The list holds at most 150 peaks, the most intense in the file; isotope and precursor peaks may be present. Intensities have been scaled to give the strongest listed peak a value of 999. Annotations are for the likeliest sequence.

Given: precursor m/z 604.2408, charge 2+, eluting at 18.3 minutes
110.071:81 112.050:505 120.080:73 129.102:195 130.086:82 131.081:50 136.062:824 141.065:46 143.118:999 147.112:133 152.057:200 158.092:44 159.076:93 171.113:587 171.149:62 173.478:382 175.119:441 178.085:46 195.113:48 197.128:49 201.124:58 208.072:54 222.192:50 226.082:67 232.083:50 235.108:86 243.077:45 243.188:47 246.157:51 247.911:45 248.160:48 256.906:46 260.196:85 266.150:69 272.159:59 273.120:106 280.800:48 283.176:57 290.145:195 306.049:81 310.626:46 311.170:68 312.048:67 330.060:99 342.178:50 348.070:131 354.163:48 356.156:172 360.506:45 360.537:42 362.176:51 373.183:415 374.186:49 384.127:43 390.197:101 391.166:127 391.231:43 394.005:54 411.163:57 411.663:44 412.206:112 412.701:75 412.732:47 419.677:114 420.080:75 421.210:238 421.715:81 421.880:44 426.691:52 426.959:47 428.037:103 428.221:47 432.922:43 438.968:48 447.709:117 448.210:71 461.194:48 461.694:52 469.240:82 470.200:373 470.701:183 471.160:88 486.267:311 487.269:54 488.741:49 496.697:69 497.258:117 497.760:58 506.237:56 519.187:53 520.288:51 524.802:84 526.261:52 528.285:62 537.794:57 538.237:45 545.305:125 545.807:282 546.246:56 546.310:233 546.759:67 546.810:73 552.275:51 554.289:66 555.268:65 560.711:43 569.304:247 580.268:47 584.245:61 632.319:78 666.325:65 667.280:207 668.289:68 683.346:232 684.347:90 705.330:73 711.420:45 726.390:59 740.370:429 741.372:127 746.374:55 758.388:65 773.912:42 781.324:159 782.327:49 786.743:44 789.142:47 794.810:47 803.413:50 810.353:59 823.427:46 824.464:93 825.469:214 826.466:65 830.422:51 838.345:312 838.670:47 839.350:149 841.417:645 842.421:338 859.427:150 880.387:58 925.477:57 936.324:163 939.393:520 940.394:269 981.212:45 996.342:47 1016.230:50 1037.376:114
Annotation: y1 at 175.119, y2 at 290.145, y3 at 471.160, y4 at 584.245, y7 at 936.324, y8 at 1037.376, y8^2 at 519.187, b2 at 171.113, b3 at 272.159, y1-NH3 at 158.092, y2-NH3 at 273.120, y3-H3PO4 at 373.183, y4-H3PO4 at 486.267, y5-H3PO4 at 667.280, y6-H3PO4 at 781.324, y6-H3PO4^2 at 391.166, y7-H3PO4 at 838.345, y7-H3PO4^2 at 419.677, y8-H3PO4 at 939.393, y8-H3PO4^2 at 470.200, b4-H2O at 311.170, b6-H3PO4 at 526.261, a2 at 143.118, y3-H3PO4+i at 374.186, y8-H3PO4^2+i at 470.701, y4-H3PO4+i at 487.269, y5-H3PO4+i at 668.289, y6-H3PO4+i at 782.327, y7-H3PO4+i at 839.350, y8-H3PO4+i at 940.394
Candidate: AVTGNT(+79.97)IT(+79.97)DR, probability 0.99
Molecular formula: C42H76N14O23P2
Monoisotopic mass: 1206.4683 Da
Precursor error: -1.0 ppm
Share of listed intensity explained: 35%
Backbone bonds with an ion: 6 of 9
Precursor neutral mass: 1206.467 Da
Order not fixed by the main ion series: A1-V2, G4-T6

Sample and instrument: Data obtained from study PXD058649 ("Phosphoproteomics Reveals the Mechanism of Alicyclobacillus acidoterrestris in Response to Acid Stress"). The material is from Alicyclobacillus acidoterrestris. Sample conditions: material: cells; medium: AAM medium. Peptides were generated by digestion with trypsin. Fragmentation: HCD; instrument: Q Exactive HF.